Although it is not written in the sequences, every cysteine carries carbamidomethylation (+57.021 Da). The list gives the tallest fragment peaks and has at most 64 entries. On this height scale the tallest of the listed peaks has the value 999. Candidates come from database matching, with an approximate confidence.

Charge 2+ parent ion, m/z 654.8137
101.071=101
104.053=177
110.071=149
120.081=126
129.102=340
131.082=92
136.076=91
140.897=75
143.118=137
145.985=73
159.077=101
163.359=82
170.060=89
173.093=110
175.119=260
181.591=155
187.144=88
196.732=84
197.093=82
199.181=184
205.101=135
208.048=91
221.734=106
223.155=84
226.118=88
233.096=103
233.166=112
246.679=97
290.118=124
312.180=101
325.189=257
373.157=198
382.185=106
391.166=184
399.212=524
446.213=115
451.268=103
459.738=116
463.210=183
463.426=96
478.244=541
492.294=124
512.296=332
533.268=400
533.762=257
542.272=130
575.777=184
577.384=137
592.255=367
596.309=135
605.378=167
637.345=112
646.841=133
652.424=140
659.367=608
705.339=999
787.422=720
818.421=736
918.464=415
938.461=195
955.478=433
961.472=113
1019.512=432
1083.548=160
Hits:
  SAMTMQFISHR (high, 99%)
Modifications: none; Chemical formula: C55H89N17O16S2; Theoretical neutral mass: 1307.6115 Da; Precursor mass error: +1.1 ppm; Matched intensity: 37%; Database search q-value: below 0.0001; Protein: GTP-binding protein Rit1 (RIT1, Q92963); Order not fixed by the main ion series: S1-A2
Explained peaks:
101.071=101 <Imm-Q>
104.053=177 <Imm-M>
110.071=149 <Imm-H>
120.081=126 <Imm-F>
129.102=340 <?>
131.082=92 <a2>
136.076=91 <?>
140.897=75 <?>
143.118=137 <?>
145.985=73 <?>
159.077=101 <b2>
163.359=82 <?>
170.060=89 <?>
173.093=110 <?>
175.119=260 <y1>
181.591=155 <?>
187.144=88 <?>
196.732=84 <?>
197.093=82 <?>
199.181=184 <?>
205.101=135 <?>
208.048=91 <?>
221.734=106 <?>
223.155=84 <?>
226.118=88 <?>
233.096=103 <?>
233.166=112 <?>
246.679=97 <?>
290.118=124 <b3>
312.180=101 <y2>
325.189=257 <?>
373.157=198 <b4-H2O>
382.185=106 <y3-NH3>
391.166=184 <b4>
399.212=524 <y3>
446.213=115 <?>
451.268=103 <?>
459.738=116 <y7++>
463.210=183 <?>
463.426=96 <?>
478.244=541 <?>
492.294=124 <?>
512.296=332 <y4>
533.268=400 <?>
533.762=257 <?>
542.272=130 <?>
575.777=184 <y9++>
577.384=137 <?>
592.255=367 <?>
596.309=135 <?>
605.378=167 <?>
637.345=112 <?>
646.841=133 <?>
652.424=140 <?>
659.367=608 <y5>
705.339=999 <?>
787.422=720 <y6>
818.421=736 <?>
918.464=415 <y7>
938.461=195 <?>
955.478=433 <?>
961.472=113 <?>
1019.512=432 <y8>
1083.548=160 <?>
Probable co-eluting peptide: LLQHLLEACGR (2+), giving 463.210 (y4); 492.294 (b4); 592.255 (y5); 605.378 (b5); 705.339 (y6); 818.421 (y7); 955.478 (y8)

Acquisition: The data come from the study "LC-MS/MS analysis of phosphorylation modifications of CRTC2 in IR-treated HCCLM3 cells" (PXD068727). Taxonomy: Homo sapiens. Sample conditions: strain: HCCLM3; material: cells; treatment: ionizing irradiation; extract: CRTC2 pull-down, tryptic digest. Protease used: trypsin. MS instrument: Orbitrap Eclipse | fragmentation: HCD.